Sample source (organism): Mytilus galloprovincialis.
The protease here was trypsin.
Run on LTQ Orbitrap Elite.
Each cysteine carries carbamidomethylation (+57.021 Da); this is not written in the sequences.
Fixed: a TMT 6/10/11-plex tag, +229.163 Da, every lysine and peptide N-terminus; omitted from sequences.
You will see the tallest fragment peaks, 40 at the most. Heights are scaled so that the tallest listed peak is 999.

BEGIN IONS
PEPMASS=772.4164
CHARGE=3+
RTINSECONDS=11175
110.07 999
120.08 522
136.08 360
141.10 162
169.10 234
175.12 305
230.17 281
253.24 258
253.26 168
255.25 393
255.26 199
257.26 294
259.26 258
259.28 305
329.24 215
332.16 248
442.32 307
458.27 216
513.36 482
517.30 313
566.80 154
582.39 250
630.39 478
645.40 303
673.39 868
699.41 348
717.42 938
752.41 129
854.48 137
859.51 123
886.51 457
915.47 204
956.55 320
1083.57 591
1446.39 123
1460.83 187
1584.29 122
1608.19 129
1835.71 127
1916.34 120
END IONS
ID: VLACVNFQAPAYFFPSVR
Reliability: near certain, 99%
Modifications: only the fixed ones; Molecular formula: C107[13C]4H164N25[15N]O26S; Monoisotopic mass: 2314.2135 Da; Bonds covered: 10 of 17; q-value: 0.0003; Protein: TMEM248/TMEM219 domain-containing protein (MGAL_10B044083, A0A8B6EKJ1); Neutral mass: 2314.227 Da; Residues the ladder does not order: V5-N6, F7-A9, P10-A11, P15-V17
Annotation: 120.08 = F immonium, 136.08 = Y immonium, 175.12 = y1+, 230.17 = whole tag, 329.24 = b1+, 332.16 = int(PAY), 442.32 = b2+, 458.27 = y4+, 513.36 = b3+, 645.40 = a4+, 673.39 = b4+, 752.41 = y6+, 886.51 = b6+, 915.47 = y7+, 1083.57 = y9+
Further peaks fit a co-eluting peptide: GVMLSHYNIIANIEQLIR, charge 3, m/z 771.78; its peaks: 517.30 = b3+, 630.39 = b4+, 717.42 = b5+, 854.48 = b6+